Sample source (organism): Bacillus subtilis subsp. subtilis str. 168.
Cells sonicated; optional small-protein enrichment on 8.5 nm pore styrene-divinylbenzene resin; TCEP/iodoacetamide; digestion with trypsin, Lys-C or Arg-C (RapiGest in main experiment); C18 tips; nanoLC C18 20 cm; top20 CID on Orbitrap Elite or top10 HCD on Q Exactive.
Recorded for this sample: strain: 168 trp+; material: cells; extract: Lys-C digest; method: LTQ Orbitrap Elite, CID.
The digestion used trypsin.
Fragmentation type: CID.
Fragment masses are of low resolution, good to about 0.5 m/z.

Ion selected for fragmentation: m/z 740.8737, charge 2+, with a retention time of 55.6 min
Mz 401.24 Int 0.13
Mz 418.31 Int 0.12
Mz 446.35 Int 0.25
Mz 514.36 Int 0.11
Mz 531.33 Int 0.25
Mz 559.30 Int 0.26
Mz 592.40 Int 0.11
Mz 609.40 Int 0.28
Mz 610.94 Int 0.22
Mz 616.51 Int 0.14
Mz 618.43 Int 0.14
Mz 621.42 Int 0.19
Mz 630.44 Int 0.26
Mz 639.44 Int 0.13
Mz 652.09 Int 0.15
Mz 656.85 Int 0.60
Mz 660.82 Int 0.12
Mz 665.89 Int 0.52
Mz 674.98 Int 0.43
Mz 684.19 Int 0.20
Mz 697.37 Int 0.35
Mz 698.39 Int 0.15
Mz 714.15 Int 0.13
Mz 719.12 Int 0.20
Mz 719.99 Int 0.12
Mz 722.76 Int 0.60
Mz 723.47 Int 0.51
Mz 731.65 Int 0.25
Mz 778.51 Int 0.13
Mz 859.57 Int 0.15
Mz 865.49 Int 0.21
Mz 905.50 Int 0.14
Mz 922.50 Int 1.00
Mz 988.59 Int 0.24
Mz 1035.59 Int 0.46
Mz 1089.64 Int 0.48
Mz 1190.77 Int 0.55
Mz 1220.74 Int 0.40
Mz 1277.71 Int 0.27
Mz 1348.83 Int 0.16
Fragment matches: y7 (778.51); y8 +S (865.49); y9 +G (922.50); y10 +L (1035.59); y13 +GGA (1220.74); y13²⁺ (610.94); b5 (446.35); b6 +L (559.30); b7 +G (616.51); b9 +SR (859.57); b10 +E (988.59); b11 +T (1089.64); b12 +T (1190.77); b13 +S (1277.71); b13²⁺ (639.44); b14 +A (1348.83); b14²⁺ (674.98); y9-NH3 (905.50); a5 (418.31); a6 (531.33)
Ranked matches:
1. IFGGALGSRETTSAN 0.99
Calculated monoisotopic mass: 1479.7318 Da | Intensity explained: 54% | Bonds covered: 11 of 14 | Species: Bacillus subtilis | Residues whose order the peaks leave open: I1-F2, G3-A5